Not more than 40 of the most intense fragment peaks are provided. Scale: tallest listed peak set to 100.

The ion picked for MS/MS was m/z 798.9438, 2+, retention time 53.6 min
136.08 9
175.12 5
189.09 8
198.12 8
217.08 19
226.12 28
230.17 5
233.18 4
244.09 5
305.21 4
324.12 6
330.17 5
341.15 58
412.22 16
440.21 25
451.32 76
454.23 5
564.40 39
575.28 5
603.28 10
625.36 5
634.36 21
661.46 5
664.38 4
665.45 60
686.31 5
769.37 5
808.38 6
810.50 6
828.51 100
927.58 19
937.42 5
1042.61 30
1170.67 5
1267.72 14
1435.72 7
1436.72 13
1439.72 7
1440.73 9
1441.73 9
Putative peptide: SELPQDVYTIK(tmtpro) [0.99]
PTMs: a TMTpro tag on K11
Elemental formula: C66[13C]7H118N14[15N]2O23
Precursor mass error: -0.1 ppm
Explained intensity: 84%
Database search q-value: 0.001
Ions assigned:
* 136.08 = imm Y
* 189.09 = a2
* 198.12 = int PQ-CO
* 217.08 = b2
* 226.12 = int PQ
* 244.09 = int QD
* 305.21 = tag ion
* 330.17 = b3
* 341.15 = int PQD
* 440.21 = int PQDV
* 451.32 = y1
* 454.23 = int LPQD
* 564.40 = y2
* 603.28 = int PQDVY
* 625.36 = y8-H2O^2
* 634.36 = y8^2
* 665.45 = y3
* 769.37 = b7
* 810.50 = y4-H2O
* 828.51 = y4
* 927.58 = y5
* 1042.61 = y6
* 1170.67 = y7
* 1267.72 = y8

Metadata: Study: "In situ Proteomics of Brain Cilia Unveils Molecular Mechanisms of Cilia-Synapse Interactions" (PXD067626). The sample comes from Mus musculus. Sample conditions: extract: streptavidin-enriched biotinylated proteins; fraction: fraction 4. Proteins were proteolysed with trypsin. The peptide ions were fragmented by HCD.